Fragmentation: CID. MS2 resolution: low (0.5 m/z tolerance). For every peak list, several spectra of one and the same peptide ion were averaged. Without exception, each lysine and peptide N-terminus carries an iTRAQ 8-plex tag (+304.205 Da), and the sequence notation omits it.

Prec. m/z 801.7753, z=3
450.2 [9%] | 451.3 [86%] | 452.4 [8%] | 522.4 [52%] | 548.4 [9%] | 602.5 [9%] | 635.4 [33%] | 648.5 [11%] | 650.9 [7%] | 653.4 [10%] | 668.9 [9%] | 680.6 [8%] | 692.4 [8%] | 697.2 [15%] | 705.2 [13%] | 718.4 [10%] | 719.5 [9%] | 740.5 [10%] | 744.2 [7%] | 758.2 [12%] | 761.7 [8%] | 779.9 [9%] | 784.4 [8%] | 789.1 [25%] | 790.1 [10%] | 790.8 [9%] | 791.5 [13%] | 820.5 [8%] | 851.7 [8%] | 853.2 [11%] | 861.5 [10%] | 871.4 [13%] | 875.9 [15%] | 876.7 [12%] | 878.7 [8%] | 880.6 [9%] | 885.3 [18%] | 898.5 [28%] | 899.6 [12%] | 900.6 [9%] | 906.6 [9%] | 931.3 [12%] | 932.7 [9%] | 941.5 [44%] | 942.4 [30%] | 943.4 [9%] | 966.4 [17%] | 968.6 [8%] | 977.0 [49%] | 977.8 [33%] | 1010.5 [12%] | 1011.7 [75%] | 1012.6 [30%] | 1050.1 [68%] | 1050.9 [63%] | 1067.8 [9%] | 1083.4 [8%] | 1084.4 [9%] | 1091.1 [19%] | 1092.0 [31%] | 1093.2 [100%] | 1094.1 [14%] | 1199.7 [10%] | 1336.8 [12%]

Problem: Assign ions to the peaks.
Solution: 451.3: y1; 452.4: y1 iso1; 522.4: y2; 635.4: y3; 648.5: y9^2+ or b3; 668.9: b9^2+; 697.2: y10^2+; 820.5: b12^2+; 851.7: y5; 878.7: y13^2+; 885.3: b13^2+; 898.5: b5; 899.6: b5 iso1; 941.5: b14^2+; 966.4: y6; 977.0: b15^2+; 1011.7: b6; 1012.6: b6 iso1; 1336.8: b9

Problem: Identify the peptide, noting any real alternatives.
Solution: ETLSYLPDLTDSELAK
Probability: 0.99

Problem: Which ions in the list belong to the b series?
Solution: b5, b6, b9, b12, b13, b14 and b15.

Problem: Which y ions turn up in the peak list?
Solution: y1, y2, y3, y5, y6, y10 and y13.

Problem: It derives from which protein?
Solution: Ribulose bisphosphate carboxylase small subunit 1A, chloroplastic (RBCS-1A, P10795), residues 68 to 83.